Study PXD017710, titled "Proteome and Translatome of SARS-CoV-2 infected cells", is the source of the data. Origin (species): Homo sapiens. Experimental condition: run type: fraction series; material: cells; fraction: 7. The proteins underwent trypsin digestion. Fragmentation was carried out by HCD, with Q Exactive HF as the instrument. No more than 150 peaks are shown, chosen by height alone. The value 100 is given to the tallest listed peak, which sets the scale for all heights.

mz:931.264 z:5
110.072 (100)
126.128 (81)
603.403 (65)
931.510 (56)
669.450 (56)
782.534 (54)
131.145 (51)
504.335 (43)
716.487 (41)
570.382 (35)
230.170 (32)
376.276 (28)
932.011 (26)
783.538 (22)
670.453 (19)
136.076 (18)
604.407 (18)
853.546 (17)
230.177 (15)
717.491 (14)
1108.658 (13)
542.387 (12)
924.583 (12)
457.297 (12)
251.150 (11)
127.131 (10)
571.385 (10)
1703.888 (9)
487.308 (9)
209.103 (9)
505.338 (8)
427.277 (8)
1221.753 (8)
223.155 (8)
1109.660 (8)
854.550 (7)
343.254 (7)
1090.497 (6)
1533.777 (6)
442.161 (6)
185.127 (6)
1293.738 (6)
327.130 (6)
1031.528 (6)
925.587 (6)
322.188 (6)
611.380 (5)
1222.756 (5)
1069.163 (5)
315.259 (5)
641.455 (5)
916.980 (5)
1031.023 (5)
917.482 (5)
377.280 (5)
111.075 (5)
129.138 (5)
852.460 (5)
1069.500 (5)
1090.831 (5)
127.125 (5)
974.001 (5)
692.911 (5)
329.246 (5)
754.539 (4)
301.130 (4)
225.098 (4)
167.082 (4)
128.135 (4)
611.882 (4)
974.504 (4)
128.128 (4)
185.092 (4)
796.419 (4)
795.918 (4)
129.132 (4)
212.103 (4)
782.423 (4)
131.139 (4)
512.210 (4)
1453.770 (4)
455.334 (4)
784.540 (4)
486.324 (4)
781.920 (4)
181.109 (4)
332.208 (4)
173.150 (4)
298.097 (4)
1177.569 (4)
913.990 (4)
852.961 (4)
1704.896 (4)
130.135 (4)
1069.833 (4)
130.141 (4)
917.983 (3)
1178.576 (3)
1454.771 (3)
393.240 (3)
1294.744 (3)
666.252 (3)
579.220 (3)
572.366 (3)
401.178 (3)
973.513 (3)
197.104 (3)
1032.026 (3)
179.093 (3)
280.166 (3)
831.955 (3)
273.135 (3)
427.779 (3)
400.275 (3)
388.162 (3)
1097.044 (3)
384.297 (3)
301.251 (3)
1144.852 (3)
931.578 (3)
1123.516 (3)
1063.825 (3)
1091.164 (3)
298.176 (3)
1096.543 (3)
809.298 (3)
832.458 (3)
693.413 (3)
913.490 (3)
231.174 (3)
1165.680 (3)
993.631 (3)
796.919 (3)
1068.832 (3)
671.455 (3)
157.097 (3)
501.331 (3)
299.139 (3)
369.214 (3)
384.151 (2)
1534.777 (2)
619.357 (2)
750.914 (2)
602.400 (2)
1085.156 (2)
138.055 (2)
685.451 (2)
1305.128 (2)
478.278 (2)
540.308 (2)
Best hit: [TMT6plex]-LGGIVLPNDGQC[Carbamidomethyl]HLENNMYTM[Oxidation]SHYYDYPSIAHLVQK[TMT6plex] (confidence 0.90); else [TMT6plex]-LGGIVLPNDGQC[Carbamidomethyl]HLENNM[Oxidation]YTMSHYYDYPSIAHLVQK[TMT6plex] (confidence 0.10)
The doubt is over which residue is modified.
Modified residues: a TMT 6/10/11-plex tag on the N-terminus, carbamidomethylation on C12, oxidation on M21 and a TMT 6/10/11-plex tag on K36
Theoretical neutral mass: 4651.2704 Da
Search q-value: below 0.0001
Protein: Integrin beta-1 (ITGB1, P05556)
Protein positions: 290-325
Stretches of unproven order: P7-N8, Y19-H23, Y25-D26, P28-I30
Ions assigned, assuming the first: 110.072 -> imm(H), 111.075 -> imm(H) 13C, 126.128 -> reporter ion, 127.125 -> reporter ion, 127.131 -> reporter ion, 128.128 -> reporter ion, 128.135 -> reporter ion, 129.132 -> reporter ion, 129.138 -> reporter ion, 130.135 -> reporter ion, 130.141 -> reporter ion, 131.139 -> reporter ion, 131.145 -> reporter ion, 136.076 -> imm(Y), 157.097 -> PS-CO internal, 167.082 -> PS-H2O internal, 181.109 -> AH-CO internal, 185.092 -> PS internal, 185.127 -> IA internal, 197.104 -> SH-CO internal, 209.103 -> AH internal, 212.103 -> PN internal, 223.155 -> HL-CO internal, 225.098 -> SH internal, 230.170 -> cleaved tag, 231.174 -> cleaved tag 13C, 251.150 -> HL internal, 273.135 -> HY-CO internal, 280.166 -> PSI-H2O internal, 298.097 -> C[Carbamidomethyl]H internal, 298.176 -> PSI internal, 301.130 -> HY internal, 315.259 -> a1, 322.188 -> IAH internal, 327.130 -> PND internal, 343.254 -> b1, 369.214 -> PSIA internal, 376.276 -> y1, 377.280 -> y1 13C, 384.151 -> PNDG internal, 388.162 -> SHY internal, 400.275 -> b2, 427.277 -> y5^2+, 427.779 -> y5^2+ 13C, 442.161 -> YYD internal, 457.297 -> b3, 478.278 -> HLVQ internal, 486.324 -> y2-H2O, 487.308 -> y2-NH3, 504.335 -> y2, 505.338 -> y2 13C, 512.210 -> PNDGQ internal, 542.387 -> a4, 570.382 -> b4, 571.385 -> b4 13C, 579.220 -> HYYD internal, 603.403 -> y3, 604.407 -> y3 13C, 611.380 -> y9^2+, 611.882 -> y9^2+ 13C, 619.357 -> PSIAHL internal, 641.455 -> a5, 669.450 -> b5, 670.453 -> b5 13C, 671.455 -> b5 13C2, 692.911 -> y10^2+, 693.413 -> y10^2+ 13C, 716.487 -> y4, 717.491 -> y4 13C, 754.539 -> a6, 782.534 -> b6, 783.538 -> b6 13C, 784.540 -> b6 13C2, 795.918 -> b13^2+, 796.419 -> b13^2+ 13C, 796.919 -> b13^2+ 13C2, 831.955 -> y12^2+, 832.458 -> y12^2+ 13C, 852.460 -> b14^2+, 852.961 -> b14^2+ 13C, 853.546 -> y5, 854.550 -> y5 13C, 913.490 -> y13^2+, 913.990 -> y13^2+ 13C, 916.980 -> b15^2+, 917.482 -> b15^2+ 13C, 917.983 -> b15^2+ 13C2, 924.583 -> y6, 925.587 -> y6 13C, 973.513 -> y14-NH3^2+, 974.001 -> b16^2+, 974.504 -> b16^2+ 13C, 993.631 -> b8, 1031.023 -> b17^2+, 1031.528 -> b17^2+ 13C, 1032.026 -> b17^2+ 13C2, 1096.543 -> b18^2+, 1097.044 -> b18^2+ 13C, 1108.658 -> b9, 1109.660 -> b9 13C, 1165.680 -> b10, 1221.753 -> y9, 1222.756 -> y9 13C, 1293.738 -> b11, 1294.744 -> b11 13C, 1453.770 -> b12, 1454.771 -> b12 13C